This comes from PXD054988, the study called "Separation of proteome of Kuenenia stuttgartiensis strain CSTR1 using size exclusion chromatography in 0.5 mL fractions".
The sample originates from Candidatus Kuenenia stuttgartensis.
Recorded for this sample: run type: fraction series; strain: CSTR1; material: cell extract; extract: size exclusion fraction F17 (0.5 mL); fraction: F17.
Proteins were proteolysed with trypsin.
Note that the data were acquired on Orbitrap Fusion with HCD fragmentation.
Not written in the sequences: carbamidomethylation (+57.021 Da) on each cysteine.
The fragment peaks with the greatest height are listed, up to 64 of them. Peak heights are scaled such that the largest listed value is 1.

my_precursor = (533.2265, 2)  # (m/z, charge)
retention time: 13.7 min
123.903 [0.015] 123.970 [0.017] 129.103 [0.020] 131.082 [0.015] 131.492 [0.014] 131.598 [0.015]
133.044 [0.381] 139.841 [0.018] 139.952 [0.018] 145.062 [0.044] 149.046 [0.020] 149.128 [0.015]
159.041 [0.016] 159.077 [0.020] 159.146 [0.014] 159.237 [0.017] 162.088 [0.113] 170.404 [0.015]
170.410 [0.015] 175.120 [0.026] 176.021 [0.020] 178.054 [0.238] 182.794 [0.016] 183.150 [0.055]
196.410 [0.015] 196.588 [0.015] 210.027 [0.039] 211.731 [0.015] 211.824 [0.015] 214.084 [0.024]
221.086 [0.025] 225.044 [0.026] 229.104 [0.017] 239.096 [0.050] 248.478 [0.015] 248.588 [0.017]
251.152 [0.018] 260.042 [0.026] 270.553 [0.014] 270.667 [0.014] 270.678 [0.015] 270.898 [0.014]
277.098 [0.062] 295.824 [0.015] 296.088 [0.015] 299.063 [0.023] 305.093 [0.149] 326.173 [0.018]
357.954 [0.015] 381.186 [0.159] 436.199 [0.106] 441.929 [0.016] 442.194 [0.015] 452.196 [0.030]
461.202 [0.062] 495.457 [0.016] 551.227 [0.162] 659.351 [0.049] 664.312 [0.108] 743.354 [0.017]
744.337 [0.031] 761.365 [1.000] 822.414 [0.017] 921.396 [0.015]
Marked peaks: 133.044 is immonium C(cam), 145.062 is b2, 175.120 is y1, 277.098 is a3, 305.093 is b3, 326.173 is PID internal, 381.186 is y6^2, 436.199 is y3, 452.196 is y7-H2O^2, 461.202 is y7^2, 551.227 is y4, 664.312 is y5, 743.354 is y6-H2O, 744.337 is y6-NH3, 761.365 is y6, 921.396 is y7
Interpretation: SGCPIDCTR, confident, 99%
Error: +0.5 ppm; Explained intensity: 65%; Bond coverage: 6 of 8; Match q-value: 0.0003; Organism: Kuenenia stuttgartiensis; Precursor neutral mass: 1064.438 Da; Peptide ends: one end was not made by the enzyme; Residues the ladder does not order: S1-G2, C7-T8